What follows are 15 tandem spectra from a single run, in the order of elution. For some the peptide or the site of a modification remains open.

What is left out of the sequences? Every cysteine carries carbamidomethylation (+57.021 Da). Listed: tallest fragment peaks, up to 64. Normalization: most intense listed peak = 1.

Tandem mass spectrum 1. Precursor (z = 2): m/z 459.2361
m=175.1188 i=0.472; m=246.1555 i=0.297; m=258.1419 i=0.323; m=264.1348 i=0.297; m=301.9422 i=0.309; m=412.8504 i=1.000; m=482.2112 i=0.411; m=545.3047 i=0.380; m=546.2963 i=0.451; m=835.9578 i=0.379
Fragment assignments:
175.1188: y1
246.1555: y2
545.3047: y5
258.1419: b3
Possible sequences:
1. SLGDIEGAR (toss-up, 55%)
2. another sequence or form (toss-up, 45%)

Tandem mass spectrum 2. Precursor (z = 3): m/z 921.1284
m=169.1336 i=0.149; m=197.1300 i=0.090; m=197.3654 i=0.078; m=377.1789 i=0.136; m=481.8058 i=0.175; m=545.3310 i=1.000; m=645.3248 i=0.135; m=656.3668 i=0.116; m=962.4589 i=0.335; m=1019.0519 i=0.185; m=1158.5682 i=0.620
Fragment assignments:
645.3248: y6
962.4589: y9
1158.5682: y11
Possible sequences:
1. KKPQAGEQPADQPVEPVSETAAAEQR (toss-up, 60%)
2. another sequence or form (toss-up, 40%)

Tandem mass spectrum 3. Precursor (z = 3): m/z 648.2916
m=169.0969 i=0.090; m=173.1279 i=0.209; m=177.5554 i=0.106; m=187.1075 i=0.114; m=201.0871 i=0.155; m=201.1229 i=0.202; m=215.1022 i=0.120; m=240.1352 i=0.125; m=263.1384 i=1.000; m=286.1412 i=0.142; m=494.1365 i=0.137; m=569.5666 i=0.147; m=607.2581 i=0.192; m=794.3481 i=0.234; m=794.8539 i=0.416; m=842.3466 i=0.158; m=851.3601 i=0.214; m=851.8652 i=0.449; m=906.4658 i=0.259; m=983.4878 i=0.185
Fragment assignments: none made
Possible sequences: unknown

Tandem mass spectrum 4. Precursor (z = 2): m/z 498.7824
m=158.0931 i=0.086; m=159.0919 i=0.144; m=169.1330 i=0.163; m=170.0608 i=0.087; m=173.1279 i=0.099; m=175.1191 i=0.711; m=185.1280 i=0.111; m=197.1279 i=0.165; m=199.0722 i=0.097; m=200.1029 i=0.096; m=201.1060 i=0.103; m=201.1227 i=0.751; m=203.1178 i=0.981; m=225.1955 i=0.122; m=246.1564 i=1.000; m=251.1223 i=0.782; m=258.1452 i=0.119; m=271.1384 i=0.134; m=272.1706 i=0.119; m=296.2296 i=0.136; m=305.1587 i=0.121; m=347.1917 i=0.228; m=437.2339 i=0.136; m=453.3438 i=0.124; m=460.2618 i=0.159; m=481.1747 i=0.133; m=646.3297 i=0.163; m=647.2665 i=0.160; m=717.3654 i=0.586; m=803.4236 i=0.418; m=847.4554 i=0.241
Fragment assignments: none made
Possible sequences: not identified

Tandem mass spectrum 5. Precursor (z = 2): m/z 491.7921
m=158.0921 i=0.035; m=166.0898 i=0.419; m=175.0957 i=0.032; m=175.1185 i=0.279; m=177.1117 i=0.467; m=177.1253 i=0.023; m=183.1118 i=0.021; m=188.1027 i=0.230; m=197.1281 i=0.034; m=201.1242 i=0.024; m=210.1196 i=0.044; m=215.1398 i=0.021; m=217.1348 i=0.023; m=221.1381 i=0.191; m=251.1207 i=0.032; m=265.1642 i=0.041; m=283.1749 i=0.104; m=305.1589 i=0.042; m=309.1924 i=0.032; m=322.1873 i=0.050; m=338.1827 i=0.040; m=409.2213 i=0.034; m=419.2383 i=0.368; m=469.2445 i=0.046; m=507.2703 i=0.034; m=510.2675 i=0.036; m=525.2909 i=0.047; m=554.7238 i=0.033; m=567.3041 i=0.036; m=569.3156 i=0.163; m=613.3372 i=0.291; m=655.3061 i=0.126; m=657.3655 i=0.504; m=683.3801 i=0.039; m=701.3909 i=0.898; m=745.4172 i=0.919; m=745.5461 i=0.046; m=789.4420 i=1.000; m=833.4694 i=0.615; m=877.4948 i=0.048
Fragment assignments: none made
Possible sequences: unidentified

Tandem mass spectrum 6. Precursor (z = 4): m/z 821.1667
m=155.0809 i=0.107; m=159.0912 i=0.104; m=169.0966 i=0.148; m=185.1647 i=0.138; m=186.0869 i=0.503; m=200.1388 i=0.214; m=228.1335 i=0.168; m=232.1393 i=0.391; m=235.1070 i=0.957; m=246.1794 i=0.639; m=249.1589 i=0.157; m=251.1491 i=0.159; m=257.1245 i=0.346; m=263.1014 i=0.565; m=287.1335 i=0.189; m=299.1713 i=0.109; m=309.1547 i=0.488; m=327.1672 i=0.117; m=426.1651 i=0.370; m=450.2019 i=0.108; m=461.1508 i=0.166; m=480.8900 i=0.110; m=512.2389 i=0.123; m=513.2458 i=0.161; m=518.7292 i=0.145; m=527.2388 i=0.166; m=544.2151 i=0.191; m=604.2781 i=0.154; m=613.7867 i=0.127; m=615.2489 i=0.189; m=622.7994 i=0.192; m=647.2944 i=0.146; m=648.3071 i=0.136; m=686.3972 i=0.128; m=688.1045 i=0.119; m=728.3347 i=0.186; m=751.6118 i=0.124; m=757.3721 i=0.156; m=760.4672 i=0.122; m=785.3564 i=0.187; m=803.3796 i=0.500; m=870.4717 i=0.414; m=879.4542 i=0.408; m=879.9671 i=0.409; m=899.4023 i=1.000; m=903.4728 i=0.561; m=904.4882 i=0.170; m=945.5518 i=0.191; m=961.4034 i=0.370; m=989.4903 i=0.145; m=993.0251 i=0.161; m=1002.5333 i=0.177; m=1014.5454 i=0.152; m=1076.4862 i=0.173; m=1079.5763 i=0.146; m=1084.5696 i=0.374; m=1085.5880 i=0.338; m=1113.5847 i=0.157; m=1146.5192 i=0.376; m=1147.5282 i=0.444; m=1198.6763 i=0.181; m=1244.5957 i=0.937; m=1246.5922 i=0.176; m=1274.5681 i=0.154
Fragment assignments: none made
Possible sequences: none found
Some peaks fit a peptide that may have been co-isolated: DYQHALGNPGATANIVANTEIQVGEDKIDVK [z=4] - y2 246.1794, b4 544.2151, b5 615.2489, b6 728.3347, b7 785.3564, b8 899.4023, y8 903.4728

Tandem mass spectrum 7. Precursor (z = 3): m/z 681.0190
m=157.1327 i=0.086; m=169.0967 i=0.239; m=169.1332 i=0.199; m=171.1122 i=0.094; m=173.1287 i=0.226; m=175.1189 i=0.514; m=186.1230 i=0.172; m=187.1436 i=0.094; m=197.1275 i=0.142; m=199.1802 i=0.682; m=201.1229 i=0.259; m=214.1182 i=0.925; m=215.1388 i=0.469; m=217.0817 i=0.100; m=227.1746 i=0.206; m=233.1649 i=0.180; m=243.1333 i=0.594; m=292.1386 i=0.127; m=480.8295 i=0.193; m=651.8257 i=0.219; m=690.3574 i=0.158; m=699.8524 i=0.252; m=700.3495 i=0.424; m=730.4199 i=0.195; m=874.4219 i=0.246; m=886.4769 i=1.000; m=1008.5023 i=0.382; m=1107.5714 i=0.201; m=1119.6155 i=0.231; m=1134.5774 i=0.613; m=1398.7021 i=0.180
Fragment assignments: none made
Possible sequences: none found

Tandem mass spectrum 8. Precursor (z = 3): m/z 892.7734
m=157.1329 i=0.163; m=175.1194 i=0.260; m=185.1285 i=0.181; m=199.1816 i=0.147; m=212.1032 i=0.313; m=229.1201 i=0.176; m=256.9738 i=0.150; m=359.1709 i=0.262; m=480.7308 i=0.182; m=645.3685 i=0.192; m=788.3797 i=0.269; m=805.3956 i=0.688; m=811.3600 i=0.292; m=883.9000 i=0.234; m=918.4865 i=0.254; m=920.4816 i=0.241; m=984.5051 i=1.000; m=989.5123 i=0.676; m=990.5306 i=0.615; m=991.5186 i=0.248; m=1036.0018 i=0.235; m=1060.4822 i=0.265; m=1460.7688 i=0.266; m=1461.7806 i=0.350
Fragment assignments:
175.1194: y1
645.3685: y6
805.3956: y7
918.4865: y8
989.5123: y9
1460.7688: y13
788.3797: y7-NH3
359.1709: internal FPN
1461.7806: y13 M+1
Possible sequences:
1. IHDCANVATSFPNFLALCAQTGIR (very likely, 90%)
Calculated monoisotopic mass: 2675.2948 Da

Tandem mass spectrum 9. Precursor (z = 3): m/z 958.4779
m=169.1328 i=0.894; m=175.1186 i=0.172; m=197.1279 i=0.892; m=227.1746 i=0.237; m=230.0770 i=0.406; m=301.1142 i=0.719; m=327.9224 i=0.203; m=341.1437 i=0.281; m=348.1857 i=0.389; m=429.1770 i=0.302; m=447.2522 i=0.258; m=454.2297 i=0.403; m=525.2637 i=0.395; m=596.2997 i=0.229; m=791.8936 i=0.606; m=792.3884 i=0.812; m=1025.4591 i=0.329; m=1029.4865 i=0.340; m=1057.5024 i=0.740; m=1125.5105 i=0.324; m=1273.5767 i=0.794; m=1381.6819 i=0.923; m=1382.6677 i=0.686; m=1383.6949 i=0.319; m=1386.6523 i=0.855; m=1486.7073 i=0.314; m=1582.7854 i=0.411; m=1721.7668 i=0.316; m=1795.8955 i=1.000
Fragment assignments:
348.1857: y3
447.2522: y4
1057.5024: y10
1381.6819: y13
230.0770: b2
301.1142: b3
429.1770: b4
341.1437: internal PQD
454.2297: internal PQDI
525.2637: internal PQDIA
596.2997: internal PQDIAA
Possible sequences:
1. NDAQPQDIAAIIIEPVQGEGGFYVNSK (very likely, 90%)
Calculated monoisotopic mass: 2872.4243 Da

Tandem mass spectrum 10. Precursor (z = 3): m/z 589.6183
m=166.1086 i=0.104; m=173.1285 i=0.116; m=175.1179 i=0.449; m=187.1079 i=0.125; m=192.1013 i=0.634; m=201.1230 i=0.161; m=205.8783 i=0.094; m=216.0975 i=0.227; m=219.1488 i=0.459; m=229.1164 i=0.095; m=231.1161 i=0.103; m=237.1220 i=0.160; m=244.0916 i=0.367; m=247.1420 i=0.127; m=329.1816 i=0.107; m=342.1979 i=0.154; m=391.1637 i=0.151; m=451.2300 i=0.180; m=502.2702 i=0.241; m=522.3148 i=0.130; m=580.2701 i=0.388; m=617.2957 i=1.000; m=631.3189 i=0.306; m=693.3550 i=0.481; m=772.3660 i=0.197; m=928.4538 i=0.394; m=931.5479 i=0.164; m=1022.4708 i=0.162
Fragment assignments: none made
Possible sequences: no confident match

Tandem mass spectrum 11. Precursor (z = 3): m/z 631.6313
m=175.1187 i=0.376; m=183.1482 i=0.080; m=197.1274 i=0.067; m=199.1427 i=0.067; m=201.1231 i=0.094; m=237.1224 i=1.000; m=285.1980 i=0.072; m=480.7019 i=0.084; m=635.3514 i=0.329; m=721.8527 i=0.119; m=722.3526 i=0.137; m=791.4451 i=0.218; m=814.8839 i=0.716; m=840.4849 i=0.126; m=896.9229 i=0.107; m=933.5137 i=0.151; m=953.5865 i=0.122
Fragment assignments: none made
Possible sequences: not identified

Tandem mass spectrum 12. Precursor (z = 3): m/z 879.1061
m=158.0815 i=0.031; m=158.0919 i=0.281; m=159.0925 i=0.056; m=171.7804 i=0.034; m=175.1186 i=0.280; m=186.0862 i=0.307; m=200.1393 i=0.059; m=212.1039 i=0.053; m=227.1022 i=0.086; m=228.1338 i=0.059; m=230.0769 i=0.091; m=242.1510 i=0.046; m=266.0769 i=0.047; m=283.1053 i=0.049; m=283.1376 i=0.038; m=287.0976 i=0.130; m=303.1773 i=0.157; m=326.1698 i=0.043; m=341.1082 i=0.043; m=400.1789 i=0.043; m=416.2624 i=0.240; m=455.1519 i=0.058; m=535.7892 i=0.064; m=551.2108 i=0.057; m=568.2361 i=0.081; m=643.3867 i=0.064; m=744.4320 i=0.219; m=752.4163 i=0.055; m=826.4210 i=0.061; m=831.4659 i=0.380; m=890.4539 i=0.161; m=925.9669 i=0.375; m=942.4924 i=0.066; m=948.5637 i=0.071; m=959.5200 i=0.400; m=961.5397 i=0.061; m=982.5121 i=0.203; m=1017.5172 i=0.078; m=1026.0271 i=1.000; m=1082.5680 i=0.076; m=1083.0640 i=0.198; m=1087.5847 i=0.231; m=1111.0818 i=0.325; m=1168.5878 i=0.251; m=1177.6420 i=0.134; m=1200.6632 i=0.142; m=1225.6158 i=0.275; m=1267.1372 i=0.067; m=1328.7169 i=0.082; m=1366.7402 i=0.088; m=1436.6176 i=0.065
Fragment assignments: none made
Possible sequences: not identified

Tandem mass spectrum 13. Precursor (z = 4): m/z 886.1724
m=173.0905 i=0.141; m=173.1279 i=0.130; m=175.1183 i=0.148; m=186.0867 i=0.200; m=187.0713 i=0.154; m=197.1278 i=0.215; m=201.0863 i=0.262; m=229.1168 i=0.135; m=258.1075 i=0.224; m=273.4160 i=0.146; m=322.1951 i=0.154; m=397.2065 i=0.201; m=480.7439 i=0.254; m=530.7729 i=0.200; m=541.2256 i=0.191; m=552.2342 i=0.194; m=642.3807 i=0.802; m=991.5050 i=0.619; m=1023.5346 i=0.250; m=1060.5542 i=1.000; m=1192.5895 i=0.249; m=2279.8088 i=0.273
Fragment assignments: none made
Possible sequences: no reliable match

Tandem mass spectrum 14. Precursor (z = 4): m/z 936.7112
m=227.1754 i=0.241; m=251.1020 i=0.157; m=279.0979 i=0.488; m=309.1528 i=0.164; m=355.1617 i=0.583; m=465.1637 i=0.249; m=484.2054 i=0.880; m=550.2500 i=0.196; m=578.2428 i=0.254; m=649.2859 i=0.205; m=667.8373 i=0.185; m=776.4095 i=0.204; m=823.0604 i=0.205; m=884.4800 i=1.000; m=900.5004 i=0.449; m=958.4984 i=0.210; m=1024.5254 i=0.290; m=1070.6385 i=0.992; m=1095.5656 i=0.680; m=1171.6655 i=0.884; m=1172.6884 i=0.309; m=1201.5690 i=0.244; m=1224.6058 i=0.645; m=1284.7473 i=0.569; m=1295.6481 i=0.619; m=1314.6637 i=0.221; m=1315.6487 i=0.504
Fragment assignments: none made
Possible sequences: no peptide assigned

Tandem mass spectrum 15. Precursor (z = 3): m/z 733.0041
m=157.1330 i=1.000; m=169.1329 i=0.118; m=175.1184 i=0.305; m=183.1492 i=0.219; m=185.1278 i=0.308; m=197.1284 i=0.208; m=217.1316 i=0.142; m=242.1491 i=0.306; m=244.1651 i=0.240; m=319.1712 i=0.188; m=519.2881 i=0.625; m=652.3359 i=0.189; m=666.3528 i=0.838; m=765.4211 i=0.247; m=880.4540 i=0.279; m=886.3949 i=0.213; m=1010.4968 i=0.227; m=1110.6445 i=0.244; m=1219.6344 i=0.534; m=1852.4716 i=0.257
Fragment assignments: none made
Possible sequences: not identified

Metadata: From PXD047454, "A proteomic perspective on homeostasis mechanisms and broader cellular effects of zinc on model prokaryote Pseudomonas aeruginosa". In terms of species, the sample is from Pseudomonas aeruginosa PAO1. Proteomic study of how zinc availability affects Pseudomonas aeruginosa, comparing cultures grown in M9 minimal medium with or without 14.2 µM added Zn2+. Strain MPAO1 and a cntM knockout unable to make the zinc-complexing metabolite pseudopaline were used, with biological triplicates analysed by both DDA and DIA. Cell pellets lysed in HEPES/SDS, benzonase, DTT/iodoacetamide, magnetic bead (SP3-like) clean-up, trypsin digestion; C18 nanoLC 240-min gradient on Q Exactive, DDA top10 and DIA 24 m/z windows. Sample conditions: material: cells; medium: M9 minimal medium; time: 16 h (mid-log phase). Proteins were digested with trypsin. Which instrument? Q Exactive.